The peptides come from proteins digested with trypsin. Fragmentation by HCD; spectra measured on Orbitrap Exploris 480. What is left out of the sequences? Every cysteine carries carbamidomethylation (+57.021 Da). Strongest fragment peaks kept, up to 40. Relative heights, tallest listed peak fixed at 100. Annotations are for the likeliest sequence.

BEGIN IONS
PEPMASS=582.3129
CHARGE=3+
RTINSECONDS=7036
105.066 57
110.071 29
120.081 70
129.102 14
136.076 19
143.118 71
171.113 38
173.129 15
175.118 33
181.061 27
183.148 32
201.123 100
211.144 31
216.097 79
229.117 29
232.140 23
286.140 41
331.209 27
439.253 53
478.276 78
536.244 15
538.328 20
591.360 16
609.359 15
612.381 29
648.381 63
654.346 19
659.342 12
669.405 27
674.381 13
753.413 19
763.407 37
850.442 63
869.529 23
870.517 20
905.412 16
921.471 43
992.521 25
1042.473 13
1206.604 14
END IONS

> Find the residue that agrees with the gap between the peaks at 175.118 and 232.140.
Gap: 57.022 | Match: glycine (G) | Residue mass: 57.021

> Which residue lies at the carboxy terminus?
R, that is, arginine.

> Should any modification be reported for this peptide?
No modifications to list.

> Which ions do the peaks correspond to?
175.118 y1 +R
232.140 y2 +G
331.209 y3 +V
478.276 y4 +F
591.360 y5 +L
648.381 y6 +G
763.407 y7 +D
850.442 y8 +S
921.471 y9 +A
992.521 y10 +A
1206.604 y12 +DV
216.097 b2 +SQ
654.346 b6
753.413 b7 +V
143.118 internal-VA-CO
171.113 internal-VA
183.148 internal-PL-CO
201.123 internal-LD-CO
211.144 internal-PL
229.117 internal-LD
286.140 internal-DVA
439.253 internal-PLLD
609.359 internal-PLLDVA
120.081 immonium F

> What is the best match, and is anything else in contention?
SQPLLDVAASDGLFVGR (confident, 99%)

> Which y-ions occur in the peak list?
y1, y2, y3, y4, y5, y6, y7, y8, y9, y10 and y12.